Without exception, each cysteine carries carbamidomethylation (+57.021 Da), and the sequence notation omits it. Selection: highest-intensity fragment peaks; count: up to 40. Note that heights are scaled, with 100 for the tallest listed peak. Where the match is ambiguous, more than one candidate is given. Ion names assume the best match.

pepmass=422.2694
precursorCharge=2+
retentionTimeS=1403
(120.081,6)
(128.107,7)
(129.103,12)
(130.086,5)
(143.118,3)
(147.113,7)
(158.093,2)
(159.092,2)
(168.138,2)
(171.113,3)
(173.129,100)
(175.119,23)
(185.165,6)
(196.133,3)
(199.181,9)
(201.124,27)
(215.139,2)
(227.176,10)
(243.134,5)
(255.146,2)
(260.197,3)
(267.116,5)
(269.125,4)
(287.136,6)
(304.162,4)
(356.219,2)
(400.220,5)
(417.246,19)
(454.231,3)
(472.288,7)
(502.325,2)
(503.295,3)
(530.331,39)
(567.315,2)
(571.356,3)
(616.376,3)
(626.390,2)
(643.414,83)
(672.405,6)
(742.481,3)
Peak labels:
175.119 y1 +R
304.162 y2 +E
417.246 y3 +I
530.331 y4 +L
643.414 y5 +I
742.481 y6 +V
201.124 b2 +TV
158.093 y1-NH3
287.136 y2-NH3
400.220 y3-NH3
626.390 y5-NH3
173.129 a2
199.181 int. IL-CO
215.139 int. IE-CO
227.176 int. IL
243.134 int. IE
356.219 int. LIE
Top hit: TVILIER
Conf.: very high, 99%
Molecular formula: C38H70N10O11
Error: +2.0 ppm
Backbone bonds with an ion: 6 of 6
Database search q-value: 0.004
Measured neutral mass: 842.524 Da
Specificity: one end was not made by the enzyme

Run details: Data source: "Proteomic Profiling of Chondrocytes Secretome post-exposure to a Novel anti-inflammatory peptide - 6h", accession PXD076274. This sample is of Homo sapiens origin. Experimental condition: strain: SW1353. Digestion protease: trypsin. Spectrometer: Q Exactive HF.